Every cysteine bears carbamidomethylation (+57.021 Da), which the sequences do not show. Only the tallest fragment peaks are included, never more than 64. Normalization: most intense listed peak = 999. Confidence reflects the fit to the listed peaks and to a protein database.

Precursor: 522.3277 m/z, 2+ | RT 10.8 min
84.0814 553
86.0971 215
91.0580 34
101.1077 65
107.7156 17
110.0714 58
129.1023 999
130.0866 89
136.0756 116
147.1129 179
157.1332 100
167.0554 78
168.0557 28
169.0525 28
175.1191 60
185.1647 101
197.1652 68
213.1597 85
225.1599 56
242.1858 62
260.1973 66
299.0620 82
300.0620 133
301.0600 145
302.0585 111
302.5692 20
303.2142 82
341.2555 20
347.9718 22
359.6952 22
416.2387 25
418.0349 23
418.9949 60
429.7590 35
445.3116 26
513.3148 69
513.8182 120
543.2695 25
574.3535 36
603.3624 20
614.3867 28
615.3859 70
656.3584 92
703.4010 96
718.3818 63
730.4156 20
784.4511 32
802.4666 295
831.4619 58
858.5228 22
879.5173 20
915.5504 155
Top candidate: KLVEEGKIK
Confidence: 0.50
Could also be: KLVEEGKLK (prob. 0.50)
The sequence fits with Ile and with Leu.
Identified fragments (first sequence):
immonium K-NH3 84.0814
immonium L/I 86.0971
a1 101.1077
y1-H2O 129.1023
y1-NH3 130.0866
y1 147.1129
b2-NH3 225.1599
b2 242.1858
y2 260.1973
b3 341.2555
y4 445.3116
precursor-H2O(2+) 513.3148
precursor-NH3(2+) 513.8182
y5 574.3535
b6 656.3584
y6 703.4010
b7 784.4511
y7 802.4666
b8-H2O 879.5173
y8 915.5504

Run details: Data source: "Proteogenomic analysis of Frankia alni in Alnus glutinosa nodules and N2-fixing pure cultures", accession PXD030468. Sample conditions: organism: Frankia alni; strain: ACN14a. Proteolysis was carried out with trypsin. Data acquired on Q Exactive HF.